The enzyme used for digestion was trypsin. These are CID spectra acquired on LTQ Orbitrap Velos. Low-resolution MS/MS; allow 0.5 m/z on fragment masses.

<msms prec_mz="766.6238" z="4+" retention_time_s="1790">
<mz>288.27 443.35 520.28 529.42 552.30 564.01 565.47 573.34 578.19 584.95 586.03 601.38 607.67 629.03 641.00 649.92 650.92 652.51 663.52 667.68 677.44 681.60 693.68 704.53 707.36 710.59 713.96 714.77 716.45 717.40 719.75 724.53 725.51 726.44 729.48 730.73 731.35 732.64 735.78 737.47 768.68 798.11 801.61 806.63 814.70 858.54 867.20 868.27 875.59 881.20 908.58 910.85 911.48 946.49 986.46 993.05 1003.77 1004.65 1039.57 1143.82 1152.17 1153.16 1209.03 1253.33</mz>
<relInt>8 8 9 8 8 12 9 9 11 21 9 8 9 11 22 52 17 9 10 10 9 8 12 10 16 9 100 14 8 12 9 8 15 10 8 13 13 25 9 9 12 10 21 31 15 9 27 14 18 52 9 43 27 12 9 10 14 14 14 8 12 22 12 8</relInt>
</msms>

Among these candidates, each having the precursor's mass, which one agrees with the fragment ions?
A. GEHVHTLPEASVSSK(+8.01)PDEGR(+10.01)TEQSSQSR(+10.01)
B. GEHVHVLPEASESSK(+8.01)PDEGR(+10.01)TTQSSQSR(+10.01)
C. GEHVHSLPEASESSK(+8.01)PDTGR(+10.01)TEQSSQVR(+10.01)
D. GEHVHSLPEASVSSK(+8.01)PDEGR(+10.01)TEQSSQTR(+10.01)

GEHVHSLPEASVSSK(+8.01)PDEGR(+10.01)TEQSSQTR(+10.01), option D. Matched fragment ions of the b and y series: 6 for A, 6 for B, 15 for C and 21 for D.

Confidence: 0.99
Peak identities: y24 3+ 881.20; y11 2+ 649.92; y16 2+ 910.85; y22 3+ 806.63; y19 2+ or b10-H2O 1039.57; y22 2+ 1209.03; y19 3+ 693.68; y8 946.49; b9 986.46; y6 716.45; y21-H2O 2+ 1143.82; b10 2+ 529.42